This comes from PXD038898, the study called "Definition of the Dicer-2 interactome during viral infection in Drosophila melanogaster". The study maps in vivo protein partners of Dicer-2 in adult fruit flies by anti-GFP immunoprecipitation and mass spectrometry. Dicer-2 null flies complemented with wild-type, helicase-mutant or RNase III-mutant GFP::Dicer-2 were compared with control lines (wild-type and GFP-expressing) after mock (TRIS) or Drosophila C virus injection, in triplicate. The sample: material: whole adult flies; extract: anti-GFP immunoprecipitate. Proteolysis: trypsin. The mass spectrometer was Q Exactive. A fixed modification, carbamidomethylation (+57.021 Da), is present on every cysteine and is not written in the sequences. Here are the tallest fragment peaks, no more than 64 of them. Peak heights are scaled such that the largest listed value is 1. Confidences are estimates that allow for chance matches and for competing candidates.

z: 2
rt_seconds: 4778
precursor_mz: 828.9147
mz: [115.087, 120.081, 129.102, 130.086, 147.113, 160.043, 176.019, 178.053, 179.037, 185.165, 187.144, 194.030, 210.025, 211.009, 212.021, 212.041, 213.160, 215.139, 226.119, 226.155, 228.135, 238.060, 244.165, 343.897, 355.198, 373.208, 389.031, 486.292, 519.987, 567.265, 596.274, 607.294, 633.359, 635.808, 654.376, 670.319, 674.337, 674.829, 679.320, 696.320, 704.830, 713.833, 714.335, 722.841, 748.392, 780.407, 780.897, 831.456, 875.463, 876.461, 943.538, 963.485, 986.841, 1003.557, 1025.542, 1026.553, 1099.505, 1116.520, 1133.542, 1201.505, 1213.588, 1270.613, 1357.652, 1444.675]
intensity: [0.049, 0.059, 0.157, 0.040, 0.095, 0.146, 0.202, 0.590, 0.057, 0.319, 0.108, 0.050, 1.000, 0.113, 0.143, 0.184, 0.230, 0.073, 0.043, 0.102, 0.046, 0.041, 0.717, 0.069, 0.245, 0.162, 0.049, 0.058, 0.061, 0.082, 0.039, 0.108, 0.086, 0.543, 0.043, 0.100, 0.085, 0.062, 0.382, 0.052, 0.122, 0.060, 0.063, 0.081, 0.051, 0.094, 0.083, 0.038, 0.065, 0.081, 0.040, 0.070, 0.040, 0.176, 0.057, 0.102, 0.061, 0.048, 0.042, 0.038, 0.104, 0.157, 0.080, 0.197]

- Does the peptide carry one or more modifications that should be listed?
  Yes. To report: oxidation on H7.

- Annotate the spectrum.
  147.113 y1+ +K
244.165 y2+ +P
373.208 y3+ +E
486.292 y4+ +I
633.359 y5+ +F
748.392 y6+ +D
876.461 y7+ +Q
963.485 y8+ +S
1116.520 y9+ +H(ox)
1213.588 y10+ +P
607.294 y10++
1270.613 y11+ +G
635.808 y11++
1357.652 y12+ +S
679.320 y12++
1444.675 y13+ +S
722.841 y13++
213.160 b2+ +LV
129.102 y1-H2O+
130.086 y1-NH3+
226.155 y2-H2O+
355.198 y3-H2O+
1099.505 y9-NH3+
670.319 y12-H2O++
713.833 y13-H2O++
714.335 y13-NH3++
185.165 a2+
120.081 immonium F

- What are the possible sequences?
  LVSSGPH(ox)SQDFIEPK
Assignment confidence: fairly high
Alternative assignments: LVSSGP(ox)HSQDFIEPK (very low)

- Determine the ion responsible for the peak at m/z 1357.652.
  The signal at m/z 1357.652 is annotated y12+: the last 12 residues (SGPHSQDFIEPK), charge 1+.

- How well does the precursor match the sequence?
  Against the calculated m/z of 828.9150, the error is -0.4 ppm.

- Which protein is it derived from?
  LD29322p (Dmel\CG8507, Q9VH64), residues 273 to 287.

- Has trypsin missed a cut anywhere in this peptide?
  The peptide contains none.